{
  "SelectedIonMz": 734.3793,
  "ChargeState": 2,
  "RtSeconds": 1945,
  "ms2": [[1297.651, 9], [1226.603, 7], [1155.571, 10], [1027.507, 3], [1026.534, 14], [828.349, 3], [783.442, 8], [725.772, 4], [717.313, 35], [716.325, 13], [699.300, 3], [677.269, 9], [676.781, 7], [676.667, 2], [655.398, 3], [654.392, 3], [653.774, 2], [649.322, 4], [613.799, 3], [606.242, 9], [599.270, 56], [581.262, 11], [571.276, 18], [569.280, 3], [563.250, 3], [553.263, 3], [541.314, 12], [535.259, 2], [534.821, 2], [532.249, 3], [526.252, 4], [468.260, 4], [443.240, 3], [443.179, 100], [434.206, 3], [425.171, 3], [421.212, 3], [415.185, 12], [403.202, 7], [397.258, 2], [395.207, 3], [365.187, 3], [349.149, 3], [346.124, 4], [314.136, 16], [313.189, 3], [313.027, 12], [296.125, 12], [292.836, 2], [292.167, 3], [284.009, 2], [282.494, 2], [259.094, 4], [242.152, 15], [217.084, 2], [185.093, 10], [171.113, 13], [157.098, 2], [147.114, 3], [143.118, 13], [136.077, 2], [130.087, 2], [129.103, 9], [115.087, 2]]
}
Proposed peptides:
1) AVAAENEEIGSHIK [0.99]
Modifications: none
Error: +5.1 ppm
Bond coverage: 9 of 13
Protein match: Talin-1 (TLN1, Q9Y490)
Position in protein: 1904-1917
Precursor neutral mass: 1466.744 Da
Stretches of unproven order: A1-V2, N6-E7, G10-S11, H12-I13
Peak assignments: y1-H2O = 129.10; y1-NH3 = 130.09; a2 = 143.12; y1 = 147.11; b2 = 171.11; b3 = 242.15; b4 = 313.19; int(IGSH) = 395.21; y3 = 397.26; y5 = 541.31; y10-H2O++ = 569.28; y11++ = 613.80; y12++ = 649.32; y6 = 654.39; y7 = 783.44; y9 = 1026.53; y10 = 1155.57; y11 = 1226.60; y12 = 1297.65

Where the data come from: Origin (species): Homo sapiens. Fragmentation mode: HCD.